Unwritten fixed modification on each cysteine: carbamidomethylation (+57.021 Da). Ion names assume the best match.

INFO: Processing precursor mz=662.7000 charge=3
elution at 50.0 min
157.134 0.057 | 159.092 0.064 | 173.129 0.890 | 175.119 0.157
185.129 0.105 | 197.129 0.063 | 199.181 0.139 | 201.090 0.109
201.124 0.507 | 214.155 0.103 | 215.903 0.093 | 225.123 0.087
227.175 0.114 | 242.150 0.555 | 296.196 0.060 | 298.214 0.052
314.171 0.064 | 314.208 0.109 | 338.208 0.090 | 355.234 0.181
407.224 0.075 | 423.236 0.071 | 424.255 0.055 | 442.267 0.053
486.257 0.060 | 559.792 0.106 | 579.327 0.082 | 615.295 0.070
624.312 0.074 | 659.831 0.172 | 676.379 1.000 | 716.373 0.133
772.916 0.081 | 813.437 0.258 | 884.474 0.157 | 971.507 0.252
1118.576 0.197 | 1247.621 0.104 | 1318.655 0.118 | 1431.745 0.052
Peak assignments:
175.119: y1
423.236: y3
579.327: y5
676.379: y6
813.437: y7
407.224: y7++
884.474: y8
971.507: y9
486.257: y9++
1118.576: y10
559.792: y10++
1247.621: y11
624.312: y11++
1318.655: y12
659.831: y12++
1431.745: y13
716.373: y13++
772.916: y14++
201.124: b2
314.208: b3
442.267: b4
296.196: b3-H2O
424.255: b4-H2O
173.129: a2
157.134: int LA-CO
185.129: int LA
199.181: int IL-CO
201.090: int AE
214.155: int LQ-CO
227.175: int IL
242.150: int LQ
298.214: int LLA
314.171: int LAE
355.234: int ILQ
Top hit: SILQLLAEFSAHPGVTFR (almost certain)
Intensity explained: 93% | Backbone bonds with an ion: 14 of 17 | Organism: Echinococcus multilocularis | Observed mass: 1985.078 Da

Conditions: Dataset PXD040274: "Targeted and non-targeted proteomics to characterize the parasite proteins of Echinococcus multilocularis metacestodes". The biological material was derived from Echinococcus multilocularis. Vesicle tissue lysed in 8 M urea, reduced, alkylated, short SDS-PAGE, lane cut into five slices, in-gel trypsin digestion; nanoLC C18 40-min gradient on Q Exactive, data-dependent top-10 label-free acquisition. The sample: material: metacestode vesicle tissue; method: nanoLC C18, Q Exactive, data-dependent label-free. The proteins were cleaved with trypsin. Precursors were fragmented using HCD.